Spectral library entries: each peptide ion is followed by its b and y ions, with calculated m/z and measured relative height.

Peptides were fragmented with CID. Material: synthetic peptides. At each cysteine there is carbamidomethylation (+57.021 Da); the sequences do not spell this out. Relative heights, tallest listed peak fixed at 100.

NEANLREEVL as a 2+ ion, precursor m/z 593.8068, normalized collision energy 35
(231.170 : 6) = y(2)+
(244.093 : 9) = b(2)+
(315.130 : 5) = b(3)+
(414.204 : 1) = b(7)++
(429.173 : 3) = b(4)+
(472.264 : 1) = y(8)++
(478.725 : 22) = b(8)++
(489.255 : 2) = y(4)+
(528.259 : 100) = b(9)++
(536.785 : 1) = y(9)++
(542.257 : 5) = b(5)+
(645.357 : 9) = y(5)+
(698.358 : 6) = b(6)+
(758.441 : 6) = y(6)+
(827.401 : 2) = b(7)+
(872.484 : 11) = y(7)+
(943.521 : 18) = y(8)+
(956.443 : 21) = b(8)+
(1055.512 : 7) = b(9)+

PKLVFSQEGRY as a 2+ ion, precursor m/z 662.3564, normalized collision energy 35
(226.155 : 17) = b(2)+
(338.182 : 2) = y(2)+
(339.239 : 20) = b(3)+
(370.172 : 2) = y(6)++
(395.204 : 17) = y(3)+
(438.307 : 27) = b(4)+
(524.246 : 11) = y(4)+
(571.819 : 44) = b(10)++
(585.376 : 22) = b(5)+
(613.830 : 25) = y(10)++
(652.305 : 15) = y(5)+
(672.408 : 4) = b(6)+
(739.337 : 42) = y(6)+
(800.466 : 7) = b(7)+
(886.405 : 100) = y(7)+
(929.509 : 14) = b(8)+
(985.474 : 63) = y(8)+
(986.531 : 23) = b(9)+
(1098.558 : 80) = y(9)+
(1226.653 : 1) = y(10)+

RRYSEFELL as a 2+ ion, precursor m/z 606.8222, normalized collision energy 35
(245.186 : 3) = y(2)+
(282.156 : 1) = b(4)++
(313.210 : 2) = b(2)+
(346.677 : 17) = b(5)++
(420.212 : 7) = b(6)++
(476.273 : 21) = b(3)+
(484.733 : 100) = b(7)++
(541.275 : 22) = b(8)++
(563.305 : 1) = b(4)+
(692.347 : 2) = b(5)+
(968.458 : 2) = b(7)+

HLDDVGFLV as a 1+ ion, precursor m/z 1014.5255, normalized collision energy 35
(366.177 : 2) = b(3)+
(481.204 : 7) = b(4)+
(534.329 : 4) = y(5)+
(580.273 : 18) = b(5)+
(637.294 : 8) = b(6)+
(764.383 : 2) = y(7)+
(784.362 : 47) = b(7)+
(897.446 : 100) = b(8)+

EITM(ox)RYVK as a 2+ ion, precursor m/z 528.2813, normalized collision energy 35
(243.134 : 7) = b(2)+
(246.181 : 13) = y(2)+
(407.218 : 47) = y(6)++
(409.245 : 13) = y(3)+
(455.229 : 7) = b(7)++
(463.760 : 47) = y(7)++
(565.346 : 13) = y(4)+
(647.318 : 7) = b(5)+
(712.381 : 7) = y(5)+
(810.381 : 27) = b(6)+
(813.429 : 60) = y(6)+
(909.450 : 100) = b(7)+

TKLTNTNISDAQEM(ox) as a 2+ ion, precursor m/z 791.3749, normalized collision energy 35
(295.096 : 15) = y(2)+
(343.234 : 2) = b(3)+
(387.211 : 1) = b(7)++
(423.154 : 12) = y(3)+
(444.282 : 14) = b(4)+
(494.192 : 16) = y(4)+
(544.783 : 2) = b(10)++
(558.325 : 5) = b(5)+
(580.301 : 2) = b(11)++
(609.218 : 14) = y(5)+
(644.331 : 10) = b(12)++
(659.372 : 16) = b(6)+
(696.250 : 100) = y(6)+
(708.852 : 45) = b(13)++
(740.851 : 2) = y(13)++
(773.415 : 68) = b(7)+
(809.335 : 14) = y(7)+
(886.499 : 97) = b(8)+
(923.378 : 17) = y(8)+
(973.531 : 28) = b(9)+
(1024.425 : 7) = y(9)+
(1088.558 : 37) = b(10)+
(1138.468 : 16) = y(10)+
(1159.595 : 31) = b(11)+
(1239.516 : 4) = y(11)+
(1287.654 : 48) = b(12)+
(1352.600 : 5) = y(12)+
(1416.697 : 26) = b(13)+

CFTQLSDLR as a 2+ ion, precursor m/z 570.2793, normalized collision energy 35
(175.119 : 4) = y(1)+
(288.203 : 61) = y(2)+
(308.106 : 35) = b(2)+
(403.230 : 17) = y(3)+
(409.154 : 20) = b(3)+
(416.730 : 2) = y(7)++
(490.262 : 61) = y(4)+
(537.213 : 13) = b(4)+
(603.346 : 41) = y(5)+
(650.297 : 26) = b(5)+
(731.405 : 28) = y(6)+
(737.329 : 9) = b(6)+
(832.452 : 100) = y(7)+
(852.356 : 30) = b(7)+
(965.440 : 4) = b(8)+
(979.521 : 2) = y(8)+

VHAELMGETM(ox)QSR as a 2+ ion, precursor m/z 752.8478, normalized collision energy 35
(237.135 : 30) = b(2)+
(262.151 : 6) = y(2)+
(308.172 : 8) = b(3)+
(369.684 : 5) = b(7)++
(390.210 : 5) = y(3)+
(434.205 : 2) = b(8)++
(437.214 : 20) = b(4)+
(534.744 : 4) = y(9)++
(537.245 : 8) = y(4)+
(550.298 : 48) = b(5)+
(558.247 : 6) = b(10)++
(599.266 : 4) = y(10)++
(622.276 : 10) = b(11)++
(638.293 : 29) = y(5)+
(665.792 : 2) = b(12)++
(681.339 : 61) = b(6)+
(703.314 : 46) = y(12)++
(738.360 : 13) = b(7)+
(767.335 : 20) = y(6)+
(824.357 : 100) = y(7)+
(867.403 : 24) = b(8)+
(955.397 : 69) = y(8)+
(968.451 : 11) = b(9)+
(1068.481 : 31) = y(9)+
(1115.486 : 11) = b(10)+
(1197.524 : 37) = y(10)+
(1268.561 : 78) = y(11)+
(1330.577 : 6) = b(12)+

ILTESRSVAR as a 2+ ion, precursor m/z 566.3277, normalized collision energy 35
(175.119 : 29) = y(1)+
(227.175 : 19) = b(2)+
(246.156 : 10) = y(2)+
(294.682 : 3) = y(5)++
(328.223 : 10) = b(3)+
(338.198 : 100) = y(6)++
(345.224 : 3) = y(3)+
(402.720 : 10) = y(7)++
(432.257 : 42) = y(4)+
(443.753 : 6) = b(8)++
(453.244 : 23) = y(8)++
(457.266 : 10) = b(4)+
(509.786 : 42) = y(9)++
(544.298 : 58) = b(5)+
(588.358 : 3) = y(5)+
(675.390 : 10) = y(6)+
(700.399 : 19) = b(6)+
(787.431 : 35) = b(7)+
(804.432 : 6) = y(7)+
(886.499 : 23) = b(8)+
(905.480 : 19) = y(8)+
(957.536 : 100) = b(9)+

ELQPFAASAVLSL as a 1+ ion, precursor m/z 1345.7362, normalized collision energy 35
(660.393 : 1) = y(7)+
(686.351 : 4) = b(6)+
(731.430 : 2) = y(8)+
(757.388 : 23) = b(7)+
(844.420 : 11) = b(8)+
(915.457 : 22) = b(9)+
(975.551 : 24) = y(10)+
(1014.525 : 89) = b(10)+
(1103.609 : 11) = y(11)+
(1127.609 : 100) = b(11)+
(1214.642 : 75) = b(12)+

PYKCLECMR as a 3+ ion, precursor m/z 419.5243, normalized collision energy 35
(175.119 : 6) = y(1)+
(233.599 : 16) = y(3)++
(261.123 : 6) = b(2)+
(275.128 : 4) = b(4)++
(306.159 : 8) = y(2)+
(331.670 : 8) = b(5)++
(354.662 : 2) = y(5)++
(389.218 : 6) = b(3)+
(396.191 : 8) = b(6)++
(434.677 : 2) = y(6)++
(466.190 : 42) = y(3)+
(476.207 : 2) = b(7)++
(498.725 : 46) = y(7)++
(541.727 : 2) = b(8)++
(549.249 : 3) = b(4)+
(580.256 : 100) = y(8)++
(595.233 : 20) = y(4)+
(662.333 : 1) = b(5)+
(708.317 : 6) = y(5)+
(868.347 : 13) = y(6)+

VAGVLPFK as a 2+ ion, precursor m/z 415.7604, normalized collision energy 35
(171.113 : 30) = b(2)+
(228.134 : 3) = b(3)+
(327.203 : 9) = b(4)+
(366.226 : 1) = y(7)++
(391.234 : 7) = y(3)+
(440.287 : 4) = b(5)+
(504.318 : 19) = y(4)+
(603.386 : 4) = y(5)+
(660.408 : 100) = y(6)+
(684.408 : 2) = b(7)+
(731.445 : 15) = y(7)+

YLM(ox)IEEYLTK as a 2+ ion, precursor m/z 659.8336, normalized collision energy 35
(248.160 : 9) = y(2)+
(277.155 : 16) = b(2)+
(361.245 : 9) = y(3)+
(424.190 : 33) = b(3)+
(521.760 : 60) = y(8)++
(524.308 : 19) = y(4)+
(537.274 : 12) = b(4)+
(578.302 : 20) = y(9)++
(653.350 : 9) = y(5)+
(666.317 : 5) = b(5)+
(782.393 : 66) = y(6)+
(795.359 : 9) = b(6)+
(895.477 : 83) = y(7)+
(958.423 : 7) = b(7)+
(1042.513 : 100) = y(8)+
(1071.507 : 11) = b(8)+
(1155.597 : 5) = y(9)+
(1172.554 : 6) = b(9)+